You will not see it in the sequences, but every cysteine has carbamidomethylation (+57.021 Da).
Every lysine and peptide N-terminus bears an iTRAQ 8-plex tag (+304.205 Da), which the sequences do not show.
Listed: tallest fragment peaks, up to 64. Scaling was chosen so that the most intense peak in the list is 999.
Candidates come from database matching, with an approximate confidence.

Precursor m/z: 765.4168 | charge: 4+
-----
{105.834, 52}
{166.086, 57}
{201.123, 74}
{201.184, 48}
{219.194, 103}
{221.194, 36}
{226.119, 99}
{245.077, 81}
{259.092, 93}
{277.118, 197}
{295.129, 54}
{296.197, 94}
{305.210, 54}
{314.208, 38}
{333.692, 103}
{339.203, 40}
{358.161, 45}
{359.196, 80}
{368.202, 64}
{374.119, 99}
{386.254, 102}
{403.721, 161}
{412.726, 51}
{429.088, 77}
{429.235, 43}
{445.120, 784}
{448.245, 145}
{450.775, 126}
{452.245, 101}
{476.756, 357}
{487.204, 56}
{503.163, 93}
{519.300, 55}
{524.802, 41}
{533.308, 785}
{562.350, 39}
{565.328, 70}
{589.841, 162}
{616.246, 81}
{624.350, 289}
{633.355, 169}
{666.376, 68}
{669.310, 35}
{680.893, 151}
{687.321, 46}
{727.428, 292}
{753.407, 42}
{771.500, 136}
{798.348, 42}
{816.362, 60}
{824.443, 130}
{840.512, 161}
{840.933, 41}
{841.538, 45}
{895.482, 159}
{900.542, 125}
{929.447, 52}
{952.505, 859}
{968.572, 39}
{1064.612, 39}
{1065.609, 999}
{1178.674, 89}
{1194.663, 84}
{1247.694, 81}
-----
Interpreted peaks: 166.086: y1+; 295.129: y2+; 727.428: y3+; 840.512: y4+; 968.572: y5+; 533.308: y6++; 1194.663: y7+; 840.933: y11++; 452.245: b1+; 565.328: b2+; 666.376: b3+; 753.407: b4+; 824.443: b5+; 895.482: b6+; 952.505: b7+; 1178.674: b9+; 277.118: y2-H2O+; 524.802: y6-NH3++; 201.123: int IS; 226.119: int PQ; 245.077: int DE; 259.092: int EE; 296.197: int IIS-H2O; 314.208: int IIS; 339.203: int PQL; 358.161: int LDE; 374.119: int DEE; 429.235: int SLLD; 487.204: int LDEE; 503.163: int DEEE; 562.350: int KE; 771.500: int PQLK; 900.542: int PQLKE; 305.210: intact tag
Putative peptide: M[Oxidation]ITSAAGIISLLDEEEPQLKEF
Chance of being right: 0.99
Modified residues: oxidation on M1
Molecular formula: C122[13C]14H224N30[15N]2O44S
Calculated mass: 3057.6405 Da
Mass error: -0.8 ppm
Intensity explained: 49%
Backbone bonds with an ion: 16 of 21
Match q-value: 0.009
Source protein: 26S proteasome non-ATPase regulatory subunit 1 (Psmd1, O88761)
Precursor neutral mass: 3057.638 Da
Residues the ladder does not order: S10-L11, L12-E15

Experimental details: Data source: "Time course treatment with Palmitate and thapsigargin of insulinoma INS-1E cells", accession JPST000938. This one is from Rattus rattus. Proteins digested, iTRAQ 8-plex labelled, pooled, fractionated by liquid chromatography (fractions each run separately), analysed by LC-MS/MS on LTQ Orbitrap Velos. Conditions of this sample: material: INS-1E insulinoma cells; strain: INS-1E. Proteolysis: trypsin. Precursors were fragmented using HCD; instrument: LTQ Orbitrap Velos.